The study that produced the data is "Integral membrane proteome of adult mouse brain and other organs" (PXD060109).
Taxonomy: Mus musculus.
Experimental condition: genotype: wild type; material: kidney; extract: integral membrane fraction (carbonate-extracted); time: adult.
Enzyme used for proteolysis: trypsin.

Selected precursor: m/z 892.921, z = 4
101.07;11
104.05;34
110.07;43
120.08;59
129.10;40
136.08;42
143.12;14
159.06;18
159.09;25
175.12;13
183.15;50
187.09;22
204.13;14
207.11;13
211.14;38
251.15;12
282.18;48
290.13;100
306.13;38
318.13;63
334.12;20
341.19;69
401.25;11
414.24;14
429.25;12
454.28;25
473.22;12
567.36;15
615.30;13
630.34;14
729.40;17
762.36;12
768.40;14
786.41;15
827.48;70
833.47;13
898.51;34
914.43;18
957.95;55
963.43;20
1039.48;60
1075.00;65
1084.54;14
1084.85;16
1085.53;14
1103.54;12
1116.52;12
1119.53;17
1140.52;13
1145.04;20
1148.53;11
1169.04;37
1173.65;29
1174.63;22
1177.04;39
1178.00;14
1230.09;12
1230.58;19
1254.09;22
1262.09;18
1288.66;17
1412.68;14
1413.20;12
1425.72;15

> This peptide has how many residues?
32 amino acid residues.

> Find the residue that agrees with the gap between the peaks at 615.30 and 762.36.
The two peaks differ by 147.06; this matches phenylalanine (F), residue mass 147.07.

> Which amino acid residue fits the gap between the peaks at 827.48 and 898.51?
The two peaks differ by 71.03; this matches alanine (A), residue mass 71.04.

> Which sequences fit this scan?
{"M(+15.99)WPLAFGSGVGLGMAYSNC(+57.02)QHDFQAPYLLHGK": "almost certain, 99%"}

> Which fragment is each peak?
827.48 y_7
341.19 y_3
1075.00 y_18²⁺
1039.48 y_17²⁺
120.08 immonium F
957.95 y_16²⁺
183.15 int PL-CO
282.18 int PLA
110.07 immonium H
136.08 immonium Y
129.10 y_1-H2O
306.13 a_2
211.14 int PL
1169.04 y_20²⁺
104.05 immonium M
898.51 y_8
1173.65 y_10
454.28 y_4
159.09 immonium W
1254.09 y_22²⁺
963.43 b_9
334.12 b_2
914.43 y_15²⁺
1288.66 y_11
1119.53 b_11
567.36 y_5
1425.72 y_12
204.13 y_2
414.24 y_7²⁺
1140.52 y_19²⁺
615.30 b_5
762.36 b_6
251.15 int LH
101.07 immonium Q

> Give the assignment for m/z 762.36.
The peak at m/z 762.36 is assigned to b_6, which represents the first 6 residues (MWPLAF), charge 1+.